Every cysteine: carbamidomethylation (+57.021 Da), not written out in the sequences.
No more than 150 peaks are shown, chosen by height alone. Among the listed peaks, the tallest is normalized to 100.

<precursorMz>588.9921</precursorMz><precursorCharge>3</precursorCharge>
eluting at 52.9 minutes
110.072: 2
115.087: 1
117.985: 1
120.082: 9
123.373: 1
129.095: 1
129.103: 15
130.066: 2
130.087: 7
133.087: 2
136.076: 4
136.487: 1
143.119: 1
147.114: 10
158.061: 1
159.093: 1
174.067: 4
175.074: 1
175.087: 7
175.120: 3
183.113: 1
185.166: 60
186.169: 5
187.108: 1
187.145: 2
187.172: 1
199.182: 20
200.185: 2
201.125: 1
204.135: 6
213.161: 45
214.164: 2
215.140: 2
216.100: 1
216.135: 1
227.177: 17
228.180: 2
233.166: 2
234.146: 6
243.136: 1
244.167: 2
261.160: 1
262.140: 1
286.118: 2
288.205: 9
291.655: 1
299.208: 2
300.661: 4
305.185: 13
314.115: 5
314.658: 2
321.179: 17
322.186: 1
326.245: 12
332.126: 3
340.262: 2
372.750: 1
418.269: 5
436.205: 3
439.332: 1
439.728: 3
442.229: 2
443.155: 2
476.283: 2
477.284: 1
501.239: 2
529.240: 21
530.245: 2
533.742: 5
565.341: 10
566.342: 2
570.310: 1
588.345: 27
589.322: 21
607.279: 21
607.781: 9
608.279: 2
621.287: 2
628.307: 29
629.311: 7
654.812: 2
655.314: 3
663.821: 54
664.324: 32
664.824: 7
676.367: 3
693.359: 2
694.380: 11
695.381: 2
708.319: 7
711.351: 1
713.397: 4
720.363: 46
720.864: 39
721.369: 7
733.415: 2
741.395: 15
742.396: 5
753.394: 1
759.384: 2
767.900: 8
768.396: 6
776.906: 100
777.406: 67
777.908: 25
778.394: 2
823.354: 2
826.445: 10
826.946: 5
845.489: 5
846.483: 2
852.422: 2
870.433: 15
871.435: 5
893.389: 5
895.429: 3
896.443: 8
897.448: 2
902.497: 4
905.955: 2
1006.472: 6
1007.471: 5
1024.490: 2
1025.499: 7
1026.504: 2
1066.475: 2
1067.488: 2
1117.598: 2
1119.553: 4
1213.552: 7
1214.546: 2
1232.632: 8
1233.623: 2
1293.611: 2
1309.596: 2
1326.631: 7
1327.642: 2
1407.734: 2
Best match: LVIILFSRDSGQDSSK [99%]
Molecular formula: C77H129N21O26; Theoretical neutral mass: 1763.9418 Da; Error: +7.2 ppm; Matched intensity: 66%; Bond coverage: 13 of 15; Species: Homo sapiens; Neutral mass: 1763.954 Da
Annotation:
120.082	immonium F
129.103	y1-H2O
130.087	y1-NH3
147.114	y1
175.074	SS internal
185.166	a2
186.169	a2+i
187.172	a2+2i
199.182	II-CO internal
200.185	II-CO internal+i
213.161	b2
214.164	b2+i
216.135	y2-H2O
227.177	II internal
228.180	II internal+i
233.166	LF-CO internal
234.146	y2
261.160	LF internal
321.179	y3
322.186	y3+i
326.245	b3
340.262	IIL internal
436.205	y4
439.332	b4
533.742	y10^2
607.279	y11^2
607.781	y11^2+i
608.279	y11^2+2i
621.287	y6
654.812	y12-H2O^2
655.314	y12-NH3^2
663.821	y12^2
664.324	y12^2+i
664.824	y12^2+2i
708.319	y7
720.363	y13^2
720.864	y13^2+i
721.369	y13^2+2i
767.900	y14-H2O^2
768.396	y14-H2O^2+i
776.906	y14^2
777.406	y14^2+i
777.908	y14^2+2i
823.354	y8
826.445	y15^2
826.946	y15^2+i
1066.475	y10
1067.488	y10+i
1213.552	y11
1214.546	y11+i
1326.631	y12
1327.642	y12+i

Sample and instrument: Species sampled: Homo sapiens. Protein cleavage by trypsin. For these spectra the fragmentation method was HCD.